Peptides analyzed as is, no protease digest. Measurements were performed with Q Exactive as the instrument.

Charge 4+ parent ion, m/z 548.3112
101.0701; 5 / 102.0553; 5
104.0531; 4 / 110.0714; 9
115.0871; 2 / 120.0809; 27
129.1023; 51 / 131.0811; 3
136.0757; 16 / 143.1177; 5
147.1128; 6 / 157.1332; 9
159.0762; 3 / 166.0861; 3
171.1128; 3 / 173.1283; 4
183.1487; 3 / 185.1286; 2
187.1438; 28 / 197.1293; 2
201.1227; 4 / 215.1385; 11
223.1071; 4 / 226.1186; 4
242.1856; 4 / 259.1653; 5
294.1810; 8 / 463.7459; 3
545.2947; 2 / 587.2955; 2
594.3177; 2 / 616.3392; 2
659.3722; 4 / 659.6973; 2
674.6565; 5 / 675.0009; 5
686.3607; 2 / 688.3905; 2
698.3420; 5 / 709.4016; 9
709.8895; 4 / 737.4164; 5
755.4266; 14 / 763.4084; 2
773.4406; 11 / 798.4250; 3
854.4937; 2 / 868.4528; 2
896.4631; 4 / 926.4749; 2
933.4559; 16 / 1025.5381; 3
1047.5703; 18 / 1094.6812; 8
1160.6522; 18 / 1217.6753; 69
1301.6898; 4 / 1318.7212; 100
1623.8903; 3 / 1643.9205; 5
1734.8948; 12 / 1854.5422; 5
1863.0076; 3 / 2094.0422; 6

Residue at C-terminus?
Lysine, written K.

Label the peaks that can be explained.
- immonium Q, 101.0701
- immonium F, 120.0809
- y1-H2O, 129.1023
- TG-CO internal, 131.0811
- GL-CO internal, 143.1177
- y1, 147.1128
- TG internal, 159.0762
- GL internal, 171.1128
- TV-CO internal, 173.1283
- a2, 187.1438
- y3^2, 197.1293
- TV internal, 201.1227
- b2, 215.1385
- LK internal, 242.1856
- y2, 294.1810
- y18^3, 659.3722
- y13^2, 709.4016
- b7-H2O, 755.4266
- b7, 773.4406
- b8-H2O, 854.4937
- y9, 1047.5703
- y10, 1160.6522
- y11, 1217.6753
- y12-NH3, 1301.6898
- y12, 1318.7212
- y17, 1863.0076

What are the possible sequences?
TLLKDTTVTGLGRGQQQVFK
Match confidence: 0.99
Other contenders: -